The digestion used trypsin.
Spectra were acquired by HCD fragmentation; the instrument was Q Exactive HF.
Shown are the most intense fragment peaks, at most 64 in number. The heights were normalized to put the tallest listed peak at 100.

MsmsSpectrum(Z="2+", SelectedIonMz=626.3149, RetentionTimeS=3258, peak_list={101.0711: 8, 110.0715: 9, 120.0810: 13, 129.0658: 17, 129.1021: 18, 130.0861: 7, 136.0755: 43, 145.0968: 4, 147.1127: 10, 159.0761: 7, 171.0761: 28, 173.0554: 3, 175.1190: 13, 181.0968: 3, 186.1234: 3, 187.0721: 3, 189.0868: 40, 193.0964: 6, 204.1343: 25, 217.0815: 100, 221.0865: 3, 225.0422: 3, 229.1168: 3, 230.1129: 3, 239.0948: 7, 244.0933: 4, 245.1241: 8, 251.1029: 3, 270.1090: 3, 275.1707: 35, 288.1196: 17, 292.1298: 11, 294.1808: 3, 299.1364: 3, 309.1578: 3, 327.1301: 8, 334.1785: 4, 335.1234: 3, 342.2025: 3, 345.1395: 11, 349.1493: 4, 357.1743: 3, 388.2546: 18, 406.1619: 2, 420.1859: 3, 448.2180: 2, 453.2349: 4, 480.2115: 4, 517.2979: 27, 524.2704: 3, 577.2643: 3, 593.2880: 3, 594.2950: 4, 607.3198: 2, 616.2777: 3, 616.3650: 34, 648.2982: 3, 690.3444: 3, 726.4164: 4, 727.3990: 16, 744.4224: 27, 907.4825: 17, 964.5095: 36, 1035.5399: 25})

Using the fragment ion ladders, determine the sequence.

Precursor: m/z 626.3149; charge: 2+; neutral mass: 1250.615 Da.

We read the y series from the C-terminus, starting from water plus a proton (19.018):
y1 147.1127: +128.0949 = K
y2 204.1343: +57.0216 = G
y3 275.1707: +71.0364 = A
y4 388.2546: +113.0839 = L/I
y5 517.2979: +129.0433 = E
y6 616.3650: +99.0671 = V
y7 744.4224: +128.0574 = Q
y8 907.4825: +163.0601 = Y
y9 964.5095: +57.0270 = G
y10 1035.5399: +71.0304 = A
Mass difference, last y ion to MH+: 216.08 = tentatively D + T, or E + S, order unknown

b ladder (N-terminus first), start = proton (1.007):
b2 217.0815: +216.0742 = tentatively D + T, or E + S, order unknown
b3 288.1196: +71.0381 = A
b4 345.1395: +57.0199 = G

Reading, N- to C-terminus: {216.0742}AGYQVELAGK (unresolved stretches are given as masses). Leu and Ile weigh the same, so both are written L.

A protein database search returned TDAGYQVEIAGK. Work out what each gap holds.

The gap of 216.0742 is TD, calculated 216.075.
Peptide mass: 1250.614 Da (calculated).

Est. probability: 0.99
Peak identities: Imm-Q (101.0711) | int AG (129.0658) | y1-H2O (129.1021) | y1-NH3 (130.0861) | Imm-Y (136.0755) | y1 (147.1127) | int DA-CO (159.0761) | y2-H2O (186.1234) | int DA (187.0721) | a2 (189.0868) | y2 (204.1343) | b2 (217.0815) | int VE (229.1168) | int DAG (244.0933) | b3-H2O (270.1090) | y3 (275.1707) | b3 (288.1196) | int YQ (292.1298) | b4-H2O (327.1301) | int VEI (342.2025) | b4 (345.1395) | int GYQ (349.1493) | int QVE (357.1743) | y4 (388.2546) | int AGYQ (420.1859) | int GYQV (448.2180) | y5 (517.2979) | y6 (616.3650) | y7-H2O (726.4164) | y7-NH3 (727.3990) | y7 (744.4224) | y8 (907.4825) | y9 (964.5095) | y10 (1035.5399)